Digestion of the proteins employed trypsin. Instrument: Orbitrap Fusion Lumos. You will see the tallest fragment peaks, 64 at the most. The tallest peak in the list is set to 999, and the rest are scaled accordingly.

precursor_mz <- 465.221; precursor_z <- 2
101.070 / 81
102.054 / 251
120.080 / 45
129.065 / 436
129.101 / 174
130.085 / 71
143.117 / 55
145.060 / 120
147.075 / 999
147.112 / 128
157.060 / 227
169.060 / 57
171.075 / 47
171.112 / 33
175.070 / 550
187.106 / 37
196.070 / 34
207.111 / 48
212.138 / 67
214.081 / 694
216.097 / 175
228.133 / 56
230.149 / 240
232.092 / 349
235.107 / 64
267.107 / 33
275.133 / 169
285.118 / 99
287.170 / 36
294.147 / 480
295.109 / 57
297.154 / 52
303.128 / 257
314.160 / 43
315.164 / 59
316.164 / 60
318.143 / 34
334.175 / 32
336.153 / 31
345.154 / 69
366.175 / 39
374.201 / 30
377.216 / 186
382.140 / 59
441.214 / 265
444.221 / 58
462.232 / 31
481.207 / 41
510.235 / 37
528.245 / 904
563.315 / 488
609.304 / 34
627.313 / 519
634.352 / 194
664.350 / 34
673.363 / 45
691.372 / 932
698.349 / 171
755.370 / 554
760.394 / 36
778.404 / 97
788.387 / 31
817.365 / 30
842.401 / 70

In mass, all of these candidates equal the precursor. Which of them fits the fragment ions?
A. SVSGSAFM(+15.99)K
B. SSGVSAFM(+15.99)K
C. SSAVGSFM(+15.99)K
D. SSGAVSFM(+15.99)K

The peptide is SSGAVSFM(+15.99)K (D). Matched fragment ions of the b and y series: 5 for A, 8 for B, 7 for C and 12 for D.

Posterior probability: 0.99
Ion assignments: 101.070 -> GA-CO internal, 120.080 -> immonium F, 129.065 -> GA internal, 129.101 -> y1-H2O+, 130.085 -> y1-NH3+, 143.117 -> AV-CO internal, 145.060 -> SG internal, 147.075 -> a2+, 147.112 -> y1+, 157.060 -> b2-H2O+, 171.112 -> AV internal, 175.070 -> b2+, 187.106 -> VS internal, 207.111 -> SF-CO internal, 214.081 -> b3-H2O+, 216.097 -> SGA internal, 228.133 -> GAV internal, 230.149 -> y2-CH4SO+, 232.092 -> b3+, 235.107 -> SF internal, 275.133 -> a4+, 285.118 -> b4-H2O+, 294.147 -> y2+, 295.109 -> FM(+15.99) internal, 303.128 -> b4+, 314.160 -> y5++, 315.164 -> SGAV internal, 316.164 -> VSF-H2O internal, 334.175 -> VSF internal, 377.216 -> y3-CH4SO+, 382.140 -> SFM(+15.99) internal, 441.214 -> y3+, 481.207 -> VSFM(+15.99) internal, 510.235 -> y4-H2O+, 528.245 -> y4+, 563.315 -> y5-CH4SO+, 609.304 -> y5-H2O+, 627.313 -> y5+, 634.352 -> y6-CH4SO+, 691.372 -> y7-CH4SO+, 698.349 -> y6+, 755.370 -> y7+, 778.404 -> y8-CH4SO+, 842.401 -> y8+